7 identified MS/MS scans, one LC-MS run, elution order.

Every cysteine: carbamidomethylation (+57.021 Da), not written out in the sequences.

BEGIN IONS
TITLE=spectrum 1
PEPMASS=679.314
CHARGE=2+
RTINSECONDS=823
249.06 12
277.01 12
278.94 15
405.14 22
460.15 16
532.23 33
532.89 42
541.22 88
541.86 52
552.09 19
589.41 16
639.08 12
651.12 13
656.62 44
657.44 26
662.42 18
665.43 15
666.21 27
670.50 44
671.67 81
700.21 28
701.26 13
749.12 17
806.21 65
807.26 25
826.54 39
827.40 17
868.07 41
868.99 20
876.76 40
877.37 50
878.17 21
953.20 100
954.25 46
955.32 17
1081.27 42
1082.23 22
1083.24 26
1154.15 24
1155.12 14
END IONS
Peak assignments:
460.15  y5
749.12  y7
806.21  y8
953.20  y9
1081.27  y10
541.22  y10++
277.01  b2
405.14  b3
552.09  b4
1083.24  b9
249.06  a2
670.50  prec-H2O++
807.26  y8 13C
954.25  y9 13C
1082.23  y10 13C
Assignment: YIQFGCEGQAGK [almost certain, 99%]
Calculated mass: 1356.6132 Da | Matched intensity: 44% | Measured neutral mass: 1356.613 Da | Residues the ladder does not order: Y1-I2, C6-E7, G8-Q9, A10-K12

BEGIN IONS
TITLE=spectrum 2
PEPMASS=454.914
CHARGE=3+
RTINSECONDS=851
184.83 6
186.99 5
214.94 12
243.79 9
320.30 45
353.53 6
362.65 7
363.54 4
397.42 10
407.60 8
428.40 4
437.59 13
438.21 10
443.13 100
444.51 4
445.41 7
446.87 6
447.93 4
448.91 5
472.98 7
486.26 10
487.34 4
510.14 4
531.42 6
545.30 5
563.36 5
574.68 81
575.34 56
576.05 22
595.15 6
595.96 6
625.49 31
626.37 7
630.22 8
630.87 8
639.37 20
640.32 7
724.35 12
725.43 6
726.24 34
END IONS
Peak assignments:
428.40  y4
639.37  y7
320.30  y7++
438.21  y9++
531.42  y10++
574.68  y11++
625.49  y12++
724.35  b6
362.65  b6++
545.30  b11++
214.94  b2 or y4++
640.32  y7 13C
725.43  b6 13C
Assignment: ITSWHVPGGPGVR [almost certain, 99%]
Calculated mass: 1361.7204 Da | Matched intensity: 40% | Protein match: Biotin carboxylase (accC, A0A2N4TPM4) | Protein positions: 354-366 | Measured neutral mass: 1361.720 Da | Residues the ladder does not order: H5-V6, P7-G9, P10-G11, V12-R13

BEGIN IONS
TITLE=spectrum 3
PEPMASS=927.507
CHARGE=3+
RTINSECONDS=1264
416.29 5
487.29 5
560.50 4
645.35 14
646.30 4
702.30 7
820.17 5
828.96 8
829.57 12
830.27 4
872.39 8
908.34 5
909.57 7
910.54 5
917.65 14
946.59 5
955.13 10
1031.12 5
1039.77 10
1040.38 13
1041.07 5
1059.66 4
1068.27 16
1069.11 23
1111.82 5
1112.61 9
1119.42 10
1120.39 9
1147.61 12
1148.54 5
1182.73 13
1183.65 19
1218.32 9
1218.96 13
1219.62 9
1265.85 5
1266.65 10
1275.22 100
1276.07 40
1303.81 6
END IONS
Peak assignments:
416.29  y4
487.29  y5
645.35  y7
702.30  y8
872.39  y10
1112.61  b10
955.13  b20++
1040.38  b22++
1147.61  b25++
1218.96  b27++
1275.22  b28++
1303.81  b29++
917.65  b19-H2O++
1031.12  b22-H2O++
1059.66  b23-H2O++
1266.65  b28-NH3++ or b28-H2O++
646.30  y7 13C
Assignment: NVVIDREQTGVGTIAGGAIGGIGSAAAIGR [highly likely, 90%]
Calculated mass: 2779.4941 Da | Matched intensity: 51% | Protein match: Outer membrane lipoprotein pcp (pcp_4, A0A1C0XEN4) | Protein positions: 53-82 | Measured neutral mass: 2779.499 Da | Residues the ladder does not order: N1-G10, V11-G20, G21-I22, S24-A25

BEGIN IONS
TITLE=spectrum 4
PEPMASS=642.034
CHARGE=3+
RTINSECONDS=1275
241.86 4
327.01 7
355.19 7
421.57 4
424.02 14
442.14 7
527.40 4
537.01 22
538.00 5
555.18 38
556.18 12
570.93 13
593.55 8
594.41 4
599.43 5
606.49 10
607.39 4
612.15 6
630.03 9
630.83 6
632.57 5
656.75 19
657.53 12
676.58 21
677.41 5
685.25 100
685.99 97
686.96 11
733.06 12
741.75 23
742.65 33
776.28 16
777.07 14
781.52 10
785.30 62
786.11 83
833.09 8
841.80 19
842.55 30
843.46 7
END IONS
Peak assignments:
842.55  y8
570.93  y11++
606.49  y12++
656.75  y13++
685.25  y14++
741.75  y15++
785.30  y16++
841.80  y17++
355.19  b4
442.14  b5
555.18  b6
676.58  y14-H2O++
733.06  y15-H2O++
833.09  y17-H2O++
527.40  a6
556.18  b6 13C
843.46  y8 13C
Assignment: AGLLSLGTANALPQLDGGKK [highly likely, 90%]
Calculated mass: 1923.0789 Da | Matched intensity: 50% | Protein match: Argininosuccinate synthase (argG, B2UBA3) | Protein positions: 426-445 | Measured neutral mass: 1923.080 Da | Residues the ladder does not order: A1-L3, N10-L12, P13-K20

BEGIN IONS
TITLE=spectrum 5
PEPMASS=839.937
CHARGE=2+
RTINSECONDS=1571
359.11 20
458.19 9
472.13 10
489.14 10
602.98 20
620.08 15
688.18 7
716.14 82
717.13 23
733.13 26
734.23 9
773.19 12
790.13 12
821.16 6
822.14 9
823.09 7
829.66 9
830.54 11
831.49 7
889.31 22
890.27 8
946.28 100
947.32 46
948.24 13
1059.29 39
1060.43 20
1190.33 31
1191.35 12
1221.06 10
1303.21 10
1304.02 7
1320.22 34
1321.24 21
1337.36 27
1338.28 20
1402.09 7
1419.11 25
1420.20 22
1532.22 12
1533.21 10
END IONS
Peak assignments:
359.11  y3
458.19  y4
889.31  y8
946.28  y9
1059.29  y10
1190.33  y11
1337.36  y12
489.14  b5
620.08  b6
733.13  b7
790.13  b8
1320.22  b13
472.13  b5-NH3
602.98  b6-NH3
716.14  b7-NH3
773.19  b8-NH3
830.54  prec-H2O++
717.13  b7-NH3 13C
734.23  b7 13C
890.27  y8 13C
947.32  y9 13C
1060.43  y10 13C
1191.35  y11 13C
1321.24  b13 13C
1338.28  y12 13C
Assignment: AGNVFMIGNDAMVVLK [almost certain, 99%]
Calculated mass: 1677.8582 Da | Matched intensity: 80% | Protein match: Elongation factor P (efp, B2U987) | Protein positions: 11-26 | Measured neutral mass: 1677.859 Da | Residues the ladder does not order: A1-V4, N9-M12, V14-K16

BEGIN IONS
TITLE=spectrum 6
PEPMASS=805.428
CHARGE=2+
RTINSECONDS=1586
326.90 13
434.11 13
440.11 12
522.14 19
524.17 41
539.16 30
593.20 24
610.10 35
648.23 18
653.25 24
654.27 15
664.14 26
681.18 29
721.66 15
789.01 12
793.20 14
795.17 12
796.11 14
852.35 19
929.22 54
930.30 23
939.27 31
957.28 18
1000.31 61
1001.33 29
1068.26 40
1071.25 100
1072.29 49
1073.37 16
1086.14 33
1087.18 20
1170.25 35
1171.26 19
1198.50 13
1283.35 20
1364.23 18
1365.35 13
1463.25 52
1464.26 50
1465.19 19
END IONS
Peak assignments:
524.17  y4
929.22  y7
1000.31  y8
1071.25  y9
1170.25  y10
1283.35  y11
326.90  b3
440.11  b4
539.16  b5
610.10  b6
681.18  b7
957.28  b9
1086.14  b10
522.14  b5-NH3
593.20  b6-NH3
664.14  b7-NH3
793.20  b8-NH3
939.27  b9-H2O
1068.26  b10-H2O
653.25  y5 or a7
796.11  prec-H2O++
930.30  y7 13C
1001.33  y8 13C
1072.29  y9 13C
1087.18  b10 13C
1171.26  y10 13C
Assignment: LNVLVAAEFEDYVK [almost certain, 99%]
Calculated mass: 1608.8399 Da | Matched intensity: 74% | Measured neutral mass: 1608.841 Da | Residues the ladder does not order: L1-V3, E8-F9, D11-K14

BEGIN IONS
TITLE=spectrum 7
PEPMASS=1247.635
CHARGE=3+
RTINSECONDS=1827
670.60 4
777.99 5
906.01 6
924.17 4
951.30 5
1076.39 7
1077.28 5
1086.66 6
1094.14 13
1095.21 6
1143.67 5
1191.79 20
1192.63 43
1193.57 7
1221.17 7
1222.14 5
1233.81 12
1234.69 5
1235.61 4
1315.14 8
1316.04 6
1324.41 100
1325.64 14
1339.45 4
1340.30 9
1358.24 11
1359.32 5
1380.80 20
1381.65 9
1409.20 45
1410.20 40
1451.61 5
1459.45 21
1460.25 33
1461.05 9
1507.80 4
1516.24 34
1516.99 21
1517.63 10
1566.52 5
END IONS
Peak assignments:
670.60  y12++
777.99  y15++
1143.67  y22++
1324.41  y25++
1380.80  y26++
1409.20  y27++
1459.45  y28++
1516.24  y29++
1094.14  b20++
1233.81  y24-H2O++
1315.14  y25-H2O++
Assignment: TTFFNVITGLYTPDAGEFVLGGTPYQPTAVHEVAK [highly likely, 90%]
Calculated mass: 3739.8774 Da | Matched intensity: 46% | Measured neutral mass: 3739.883 Da | Residues the ladder does not order: T1-V6, Y11-P13, D14-L20, G21-T23, P24-K35

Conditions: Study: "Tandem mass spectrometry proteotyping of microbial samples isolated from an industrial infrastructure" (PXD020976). Microbial isolates from water of two industrial radionuclide storage pools were cultured and identified by tandem mass spectrometry proteotyping (phylopeptidomics). Each isolate proteome was analysed to determine its taxonomy, with no experimental comparison between conditions. Cell pellets lysed in LDS buffer with bead-beating, short SDS-PAGE migration, in-gel trypsin digestion, nanoLC C18 gradient, LTQ-Orbitrap XL MS/MS. Enzyme used for proteolysis: trypsin. Fragment m/z values are accurate only to about 0.5.